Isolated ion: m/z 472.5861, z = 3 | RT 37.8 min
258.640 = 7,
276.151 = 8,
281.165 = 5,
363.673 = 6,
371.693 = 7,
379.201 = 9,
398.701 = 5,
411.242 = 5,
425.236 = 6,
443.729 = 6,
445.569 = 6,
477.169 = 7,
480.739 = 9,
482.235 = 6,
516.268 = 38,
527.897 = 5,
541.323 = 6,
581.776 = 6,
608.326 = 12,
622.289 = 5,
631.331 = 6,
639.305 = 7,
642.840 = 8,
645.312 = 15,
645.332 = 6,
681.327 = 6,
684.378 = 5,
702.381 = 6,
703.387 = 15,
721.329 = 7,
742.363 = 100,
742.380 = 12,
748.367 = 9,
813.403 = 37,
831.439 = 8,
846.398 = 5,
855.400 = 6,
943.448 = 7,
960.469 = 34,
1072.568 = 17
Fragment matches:
742.363  y6+
516.268  y4+
813.403  y7+
960.469  y8+
645.312  y5+
480.739  y8++
943.448  y8-NH3+
258.640  y4++
Best match: IQTIFAPEHGFR
Assignment confidence: 90%
Error: +0.5 ppm
Explained intensity: 51%
Backbone bonds with an ion: 5 of 11
Order not shown by the fragments: I1-I4, H9-R12

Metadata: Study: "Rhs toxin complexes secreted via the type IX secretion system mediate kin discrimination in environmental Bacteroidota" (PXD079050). Organism of origin: Chryseobacterium nematophagum. The sample: material: culture supernatant (secreted proteins); time: overnight culture; extract: TCA precipitation. Digestion: trypsin. Data acquired on timsTOF HT.